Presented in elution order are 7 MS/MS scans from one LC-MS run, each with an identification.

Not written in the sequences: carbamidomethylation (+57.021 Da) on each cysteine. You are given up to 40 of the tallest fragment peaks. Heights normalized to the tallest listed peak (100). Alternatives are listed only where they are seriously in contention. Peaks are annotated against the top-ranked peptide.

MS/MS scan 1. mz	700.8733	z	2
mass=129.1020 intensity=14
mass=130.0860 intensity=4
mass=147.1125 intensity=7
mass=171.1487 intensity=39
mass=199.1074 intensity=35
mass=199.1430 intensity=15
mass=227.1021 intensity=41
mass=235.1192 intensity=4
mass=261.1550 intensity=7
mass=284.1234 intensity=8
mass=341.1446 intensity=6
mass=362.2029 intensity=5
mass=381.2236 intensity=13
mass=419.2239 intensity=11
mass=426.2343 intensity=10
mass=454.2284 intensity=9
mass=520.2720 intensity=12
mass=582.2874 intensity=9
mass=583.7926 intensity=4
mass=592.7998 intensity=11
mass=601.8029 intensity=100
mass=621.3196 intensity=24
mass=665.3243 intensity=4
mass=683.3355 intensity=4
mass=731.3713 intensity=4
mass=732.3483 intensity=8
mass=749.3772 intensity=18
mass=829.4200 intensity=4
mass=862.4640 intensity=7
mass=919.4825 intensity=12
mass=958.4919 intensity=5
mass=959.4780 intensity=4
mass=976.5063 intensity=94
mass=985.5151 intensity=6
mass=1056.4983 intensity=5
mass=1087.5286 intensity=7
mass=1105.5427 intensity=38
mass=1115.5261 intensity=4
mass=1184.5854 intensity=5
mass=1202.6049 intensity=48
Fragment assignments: y1 (147.1125) | y2 (261.1550) | y3 (362.2029) | y4 (419.2239) | y5 (520.2720) | y6 (621.3196) | y7 (749.3772) | y8 (862.4640) | y9 (919.4825) | y10 (976.5063) | y11 (1105.5427) | y12 (1202.6049) | y12^2+ (601.8029) | b2 (199.1430) | y1-H2O (129.1020) | y1-NH3 (130.0860) | y7-H2O (731.3713) | y7-NH3 (732.3483) | y10-H2O (958.4919) | y10-NH3 (959.4780) | y11-H2O (1087.5286) | y12-H2O (1184.5854) | y12-H2O^2+ (592.7998) | a2 (171.1487) | int(PE-CO) (199.1074) | int(PE) (227.1021) | int(PEG) (284.1234) | int(PEGG) (341.1446) | int(PEGGL) (454.2284) | int(PEGGLQ) (582.2874)
Putative peptide: VVPEGGLQTTGTNK (prob. 99%)
Modified residues: none
Explained intensity: 91%
Bond coverage: 12 of 13
Source protein: Very long-chain fatty acid transport protein (SMACR_07434, A0A8S8ZMC7)
Order not fixed by the main ion series: none

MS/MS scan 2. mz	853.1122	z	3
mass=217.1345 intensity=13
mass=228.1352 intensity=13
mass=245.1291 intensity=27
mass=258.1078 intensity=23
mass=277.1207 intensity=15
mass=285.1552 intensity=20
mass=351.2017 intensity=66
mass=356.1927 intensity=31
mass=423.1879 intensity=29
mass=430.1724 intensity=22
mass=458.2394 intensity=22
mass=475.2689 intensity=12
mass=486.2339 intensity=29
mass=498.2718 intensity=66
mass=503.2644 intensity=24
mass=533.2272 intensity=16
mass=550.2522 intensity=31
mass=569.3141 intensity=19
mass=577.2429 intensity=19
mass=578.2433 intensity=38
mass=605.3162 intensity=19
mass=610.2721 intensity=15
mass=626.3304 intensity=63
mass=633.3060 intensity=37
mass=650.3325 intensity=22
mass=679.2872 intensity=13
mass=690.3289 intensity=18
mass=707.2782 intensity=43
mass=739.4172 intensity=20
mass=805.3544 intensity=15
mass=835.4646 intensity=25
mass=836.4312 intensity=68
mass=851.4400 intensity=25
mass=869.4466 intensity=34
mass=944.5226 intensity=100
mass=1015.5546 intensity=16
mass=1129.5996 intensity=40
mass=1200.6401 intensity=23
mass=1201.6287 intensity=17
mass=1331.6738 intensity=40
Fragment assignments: y8 (944.5226) | y9 (1015.5546) | y10 (1129.5996) | y11 (1200.6401) | y12 (1331.6738) | b8 (869.4466) | y6-NH3^2+ (351.2017) | y15-NH3^2+ (836.4312) | b8-H2O (851.4400) | b11-NH3^2+ (605.3162)
Putative peptide: TSHTTNKVPFIMANAPEGWSLKK (prob. 90%)
Modified residues: none
Explained intensity: 36%
Bond coverage: 6 of 22
Source protein: 2,3-bisphosphoglycerate-independent phosphoglycerate mutase (SMACR_03693, A0A8S9A4J1)
Order not fixed by the main ion series: T1-V8, P9-I11, P16-K23

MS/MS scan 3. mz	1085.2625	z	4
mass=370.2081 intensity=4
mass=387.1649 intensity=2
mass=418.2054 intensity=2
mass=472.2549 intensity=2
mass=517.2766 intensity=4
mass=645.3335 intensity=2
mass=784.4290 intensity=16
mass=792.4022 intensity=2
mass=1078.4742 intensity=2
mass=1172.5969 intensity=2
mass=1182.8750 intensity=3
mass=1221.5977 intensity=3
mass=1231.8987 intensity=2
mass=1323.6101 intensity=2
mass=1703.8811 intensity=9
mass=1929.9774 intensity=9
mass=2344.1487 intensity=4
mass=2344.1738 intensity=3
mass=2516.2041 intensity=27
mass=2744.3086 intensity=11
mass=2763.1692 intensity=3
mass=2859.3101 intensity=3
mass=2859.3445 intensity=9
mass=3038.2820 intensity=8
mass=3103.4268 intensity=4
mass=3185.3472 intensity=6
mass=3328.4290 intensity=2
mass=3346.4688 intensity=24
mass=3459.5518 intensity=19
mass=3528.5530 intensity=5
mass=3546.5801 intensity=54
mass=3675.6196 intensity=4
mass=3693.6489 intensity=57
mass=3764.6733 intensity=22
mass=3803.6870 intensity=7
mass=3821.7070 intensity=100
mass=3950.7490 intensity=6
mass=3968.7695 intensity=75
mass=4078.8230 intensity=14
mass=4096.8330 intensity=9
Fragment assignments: y7 (784.4290) | y15 (1703.8811) | y17 (1929.9774) | y20 (2344.1738) | y20^2+ (1172.5969) | y22 (2516.2041) | y24 (2744.3086) | y25 (2859.3445) | y27 (3103.4268) | y29 (3346.4688) | y30 (3459.5518) | y31 (3546.5801) | y31^3+ (1182.8750) | y32 (3693.6489) | y32^3+ (1231.8987) | y33 (3764.6733) | y34 (3821.7070) | y35 (3968.7695) | y35^3+ (1323.6101) | y36 (4096.8330) | b4 (370.2081) | b5 (517.2766) | b7 (645.3335) | b8 (792.4022) | y21-NH3^2+ (1221.5977) | y29-H2O (3328.4290) | y31-H2O (3528.5530) | y32-H2O (3675.6196) | y34-H2O (3803.6870) | y35-H2O (3950.7490) | y36-H2O (4078.8230)
Putative peptide: AAVQFGAFSLNEEDDIDGDREEPETRPQPPQDSPVTQPR (prob. 90%)
Modified residues: none
Explained intensity: 94%
Bond coverage: 16 of 38
Source protein: RNA polymerase II degradation factor 1 (SMACR_00817, A0A8S9A1L1)
Order not fixed by the main ion series: A1-V3, N11-E12, E13-D14, I16-D17, G18-D19, R20-E22, P23-E24, T25-D32, S33-R39

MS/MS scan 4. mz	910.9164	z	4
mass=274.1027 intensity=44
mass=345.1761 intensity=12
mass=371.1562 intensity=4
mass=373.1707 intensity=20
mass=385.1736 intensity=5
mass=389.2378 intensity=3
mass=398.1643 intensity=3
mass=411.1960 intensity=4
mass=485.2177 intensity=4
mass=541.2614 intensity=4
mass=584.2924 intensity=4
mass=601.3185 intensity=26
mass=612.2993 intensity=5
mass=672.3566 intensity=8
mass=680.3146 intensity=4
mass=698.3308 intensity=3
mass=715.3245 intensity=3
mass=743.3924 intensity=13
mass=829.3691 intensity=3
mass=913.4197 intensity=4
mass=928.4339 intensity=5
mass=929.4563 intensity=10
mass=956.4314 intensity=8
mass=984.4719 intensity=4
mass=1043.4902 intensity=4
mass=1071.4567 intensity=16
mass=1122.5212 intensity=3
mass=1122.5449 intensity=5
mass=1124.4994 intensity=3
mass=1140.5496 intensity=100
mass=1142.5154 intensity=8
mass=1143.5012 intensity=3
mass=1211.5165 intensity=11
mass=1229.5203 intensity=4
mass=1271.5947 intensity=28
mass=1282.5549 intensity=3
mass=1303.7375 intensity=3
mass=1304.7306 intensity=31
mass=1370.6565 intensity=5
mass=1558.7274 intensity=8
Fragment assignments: y3 (389.2378) | y5 (601.3185) | y6 (672.3566) | y7 (743.3924) | y9 (929.4563) | y10 (1043.4902) | y11 (1140.5496) | y12 (1271.5947) | y13 (1370.6565) | y15 (1558.7274) | b3 (274.1027) | b4 (373.1707) | b10 (913.4197) | b11 (984.4719) | y5-NH3 (584.2924) | y11-H2O (1122.5449) | a4 (345.1761) | int(PTGD) (371.1562) | int(PNGE) (398.1643) | int(PAGAGM) (485.2177) | int(PTGDGL) (541.2614)
Putative peptide: SDAVPTGDGLAGSAEDASAGGPAGAGMVMPNGEAAPDLEK (prob. 90%)
Modified residues: none
Explained intensity: 72%
Bond coverage: 14 of 39
Source protein: Uncharacterized protein (SMACR_08579, A0A8S8ZXX0)
Order not fixed by the main ion series: S1-A3, P5-L10, G12-A25, G26-M27, G32-E33, P36-D37, L38-K40

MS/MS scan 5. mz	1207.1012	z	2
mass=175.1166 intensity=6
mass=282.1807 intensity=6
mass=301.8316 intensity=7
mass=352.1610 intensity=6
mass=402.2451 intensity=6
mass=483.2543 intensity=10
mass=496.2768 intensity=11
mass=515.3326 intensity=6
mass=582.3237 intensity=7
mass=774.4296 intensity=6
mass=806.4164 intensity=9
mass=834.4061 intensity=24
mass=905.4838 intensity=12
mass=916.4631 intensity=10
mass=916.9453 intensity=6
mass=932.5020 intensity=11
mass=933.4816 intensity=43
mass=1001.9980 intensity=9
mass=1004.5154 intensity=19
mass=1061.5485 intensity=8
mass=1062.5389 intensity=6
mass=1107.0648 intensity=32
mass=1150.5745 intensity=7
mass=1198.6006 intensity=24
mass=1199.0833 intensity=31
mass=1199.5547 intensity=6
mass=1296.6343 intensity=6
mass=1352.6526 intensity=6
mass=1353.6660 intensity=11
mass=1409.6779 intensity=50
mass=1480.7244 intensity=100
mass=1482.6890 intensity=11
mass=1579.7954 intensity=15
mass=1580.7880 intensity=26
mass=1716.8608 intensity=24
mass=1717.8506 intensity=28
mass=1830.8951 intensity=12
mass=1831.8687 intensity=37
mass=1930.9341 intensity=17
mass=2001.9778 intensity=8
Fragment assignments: y1 (175.1166) | y3 (402.2451) | y4 (515.3326) | y6 (774.4296) | y8 (932.5020) | y13 (1409.6779) | y14 (1480.7244) | y15 (1579.7954) | y16 (1716.8608) | y17 (1831.8687) | y18 (1930.9341) | y19 (2001.9778) | b5 (483.2543) | b6 (582.3237) | b8 (834.4061) | b9 (933.4816) | b10 (1004.5154) | b11 (1061.5485) | b14 (1352.6526) | b9-NH3 (916.4631) | a8 (806.4164) | a9 (905.4838) | prec-NH3^2+ (1198.6006) | int(PLA) (282.1807) | int(VDH) (352.1610) | int(PLAVD) (496.2768) | b14 iso1 (1353.6660) | y15 iso1 (1580.7880) | y16 iso1 (1717.8506)
Putative peptide: NSPLAVDHVAGGSFESAMQLLNR (prob. 99%)
Modified residues: none
Explained intensity: 80%
Bond coverage: 14 of 22
Source protein: Coatomer subunit alpha (SMACR_03535, A0A8S8ZZB5)
Order not fixed by the main ion series: N1-L4, G12-F14, S16-A17, M18-Q19, L21-N22

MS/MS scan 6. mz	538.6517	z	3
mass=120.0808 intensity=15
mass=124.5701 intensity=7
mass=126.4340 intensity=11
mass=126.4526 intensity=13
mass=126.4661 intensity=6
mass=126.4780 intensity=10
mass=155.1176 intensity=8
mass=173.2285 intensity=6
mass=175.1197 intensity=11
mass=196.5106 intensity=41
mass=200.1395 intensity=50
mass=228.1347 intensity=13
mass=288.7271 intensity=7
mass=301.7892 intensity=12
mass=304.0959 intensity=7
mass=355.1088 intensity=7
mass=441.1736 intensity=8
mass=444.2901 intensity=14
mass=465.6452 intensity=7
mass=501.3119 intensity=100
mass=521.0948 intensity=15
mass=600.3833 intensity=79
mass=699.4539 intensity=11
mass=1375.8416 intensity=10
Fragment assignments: y1 (175.1197) | y4 (444.2901) | y5 (501.3119) | y6 (600.3833) | y7 (699.4539) | b2 (228.1347) | a2 (200.1395) | imm. F (120.0808)
Putative peptide: NILFGELGAVVGGLVR (prob. 90%)
Modified residues: none
Explained intensity: 63%
Bond coverage: 6 of 15
Source protein: Guanine nucleotide-exchange factor SEC12 (SMACR_06448, A0A8S8ZIM4)
Order not fixed by the main ion series: N1-I2, L3-A9, G13-V15

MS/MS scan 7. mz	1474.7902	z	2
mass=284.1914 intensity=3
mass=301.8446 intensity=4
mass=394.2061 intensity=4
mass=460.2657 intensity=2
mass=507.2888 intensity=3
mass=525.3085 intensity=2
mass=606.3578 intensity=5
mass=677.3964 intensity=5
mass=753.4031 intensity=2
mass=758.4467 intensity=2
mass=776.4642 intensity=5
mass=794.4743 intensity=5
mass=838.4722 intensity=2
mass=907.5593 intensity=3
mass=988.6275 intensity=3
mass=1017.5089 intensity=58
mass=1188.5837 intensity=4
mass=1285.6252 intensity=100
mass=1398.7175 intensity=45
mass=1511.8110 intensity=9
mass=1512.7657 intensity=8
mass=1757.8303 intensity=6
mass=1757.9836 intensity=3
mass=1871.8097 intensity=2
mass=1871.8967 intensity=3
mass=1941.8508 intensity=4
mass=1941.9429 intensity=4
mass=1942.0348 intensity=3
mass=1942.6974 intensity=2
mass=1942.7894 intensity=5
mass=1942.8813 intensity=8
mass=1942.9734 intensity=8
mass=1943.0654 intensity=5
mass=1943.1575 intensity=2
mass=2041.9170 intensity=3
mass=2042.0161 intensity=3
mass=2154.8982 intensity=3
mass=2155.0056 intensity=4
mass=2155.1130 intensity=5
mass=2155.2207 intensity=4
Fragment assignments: y3 (460.2657) | y8 (1017.5089) | y10 (1188.5837) | y11 (1285.6252) | y12 (1398.7175) | y13 (1511.8110) | y16 (1871.8967) | y17 (1942.9734) | y18 (2042.0161) | y19 (2155.1130) | b3 (284.1914) | b9 (794.4743) | b10 (907.5593) | b8-H2O (677.3964) | b9-H2O (776.4642) | b11-H2O (988.6275)
Putative peptide: LGLVGPGTVLVADNMILPGNPPYAEWVR (prob. 90%)
Modified residues: none
Explained intensity: 74%
Bond coverage: 11 of 27
Source protein: catechol O-methyltransferase (SMACR_03043, A0A8S8ZNT0)
Order not fixed by the main ion series: L1-L3, V4-V9, D13-M15, G19-N20, P21-E25, W26-R28

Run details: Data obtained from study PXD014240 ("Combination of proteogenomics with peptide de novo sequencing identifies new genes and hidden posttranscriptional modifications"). Origin (species): Sordaria macrospora. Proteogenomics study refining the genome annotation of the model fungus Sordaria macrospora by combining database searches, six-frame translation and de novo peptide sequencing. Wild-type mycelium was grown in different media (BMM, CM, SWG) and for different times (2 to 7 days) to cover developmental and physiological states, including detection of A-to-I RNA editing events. Sample conditions: strain: R19027 (wild type); genotype: wild type; genome: PRJNA391581; material: mycelium; time: 7 days; medium: BMM liquid medium; method: trypsin digestion, pH 8. Proteins were subjected to digestion with trypsin.